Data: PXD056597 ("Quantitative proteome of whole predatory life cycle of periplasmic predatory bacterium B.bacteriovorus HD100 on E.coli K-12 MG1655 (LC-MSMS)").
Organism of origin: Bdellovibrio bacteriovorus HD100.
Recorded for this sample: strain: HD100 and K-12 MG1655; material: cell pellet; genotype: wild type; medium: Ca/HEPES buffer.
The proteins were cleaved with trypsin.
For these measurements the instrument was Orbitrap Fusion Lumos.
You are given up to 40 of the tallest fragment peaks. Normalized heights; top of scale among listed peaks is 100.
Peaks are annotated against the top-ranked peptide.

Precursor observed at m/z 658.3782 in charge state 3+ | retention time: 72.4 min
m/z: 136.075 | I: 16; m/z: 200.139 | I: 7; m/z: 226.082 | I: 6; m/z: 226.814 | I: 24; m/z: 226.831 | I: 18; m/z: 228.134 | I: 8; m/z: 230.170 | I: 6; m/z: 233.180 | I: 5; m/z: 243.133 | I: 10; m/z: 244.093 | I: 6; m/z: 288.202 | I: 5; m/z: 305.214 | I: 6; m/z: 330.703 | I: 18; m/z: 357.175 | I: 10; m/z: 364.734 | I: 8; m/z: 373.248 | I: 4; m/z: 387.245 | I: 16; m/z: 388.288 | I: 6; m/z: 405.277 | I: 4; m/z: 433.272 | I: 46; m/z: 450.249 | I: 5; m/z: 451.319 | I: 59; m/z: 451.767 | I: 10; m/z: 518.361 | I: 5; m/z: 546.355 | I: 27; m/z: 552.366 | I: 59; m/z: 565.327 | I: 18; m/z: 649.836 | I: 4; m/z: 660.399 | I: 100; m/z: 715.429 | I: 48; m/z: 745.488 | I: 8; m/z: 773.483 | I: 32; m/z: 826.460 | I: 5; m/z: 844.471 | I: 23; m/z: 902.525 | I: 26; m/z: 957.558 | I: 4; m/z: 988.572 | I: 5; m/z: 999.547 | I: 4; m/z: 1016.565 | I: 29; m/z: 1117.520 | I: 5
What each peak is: immonium Y = 136.075 | int LN-CO = 200.139 | int EN-H2O = 226.082 | int LN = 228.134 | int IE = 243.133 | int EN = 244.093 | cleaved tag = 305.214 | int NIE = 357.175 | a_1 = 405.277 | b_1 = 433.272 | y_1 = 451.319 | a_2 = 518.361 | b_2 = 546.355 | y_2 = 552.366 | b_3 = 660.399 | y_3 = 715.429 | a_4 = 745.488 | b_4 = 773.483 | y_4-H2O = 826.460 | y_4 = 844.471 | b_5 = 902.525 | y_5 = 957.558 | a_6 = 988.572 | b_6-NH3 = 999.547 | b_6 = 1016.565
Call: (tmtpro)-QLNIENLEYTK(tmtpro)
Probability: 99%
Modified residues: a TMTpro tag on the N-terminus and a TMTpro tag on K11
Monoisotopic mass: 1972.1126 Da
Error: +0.1 ppm
Cleavages seen: 10 of 10
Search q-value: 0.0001
Protein match: Outer membrane protein beta-barrel domain-containing protein (Bd3168, Q6MII9)
Precursor neutral mass: 1972.113 Da
Order not fixed by the main ion series: none